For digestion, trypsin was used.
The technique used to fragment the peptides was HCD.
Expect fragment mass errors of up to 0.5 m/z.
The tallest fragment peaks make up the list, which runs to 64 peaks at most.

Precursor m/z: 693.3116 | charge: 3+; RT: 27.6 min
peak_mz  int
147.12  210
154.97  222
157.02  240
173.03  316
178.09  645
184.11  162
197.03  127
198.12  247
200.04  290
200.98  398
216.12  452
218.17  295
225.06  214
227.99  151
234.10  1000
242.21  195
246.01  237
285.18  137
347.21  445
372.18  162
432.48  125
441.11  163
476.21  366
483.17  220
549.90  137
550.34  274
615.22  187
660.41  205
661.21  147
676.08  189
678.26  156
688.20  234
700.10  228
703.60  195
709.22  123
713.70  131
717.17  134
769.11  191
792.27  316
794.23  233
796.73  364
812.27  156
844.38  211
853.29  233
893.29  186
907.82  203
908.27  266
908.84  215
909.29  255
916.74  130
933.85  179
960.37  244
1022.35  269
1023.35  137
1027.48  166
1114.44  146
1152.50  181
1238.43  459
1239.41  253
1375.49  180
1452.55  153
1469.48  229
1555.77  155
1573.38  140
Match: (+57.02)-TSQLTDHSEETNSDELSK
Confidence: 80%
Could also be: none
Annotated peaks: y(1) at 147.12 | b(2)-18 at 227.99 | y(2) at 234.10 | b(2) at 246.01 | y(3) at 347.21 | y(4) at 476.21 | y(6) at 678.26 | y(12)^2+ at 688.20 | y(7) at 792.27 | y(14)^2+ at 796.73 | a(7) at 812.27 | y(15)^2+ at 853.29 | y(8) at 893.29 | y(16)-18^2+ at 907.82 | y(16)^2+ at 916.74 | y(17)^2+ at 960.37 | y(9) at 1022.35 | y(9) M+1 at 1023.35 | y(11) at 1238.43 | y(11) M+1 at 1239.41 | y(12) at 1375.49 | b(13)-18 at 1469.48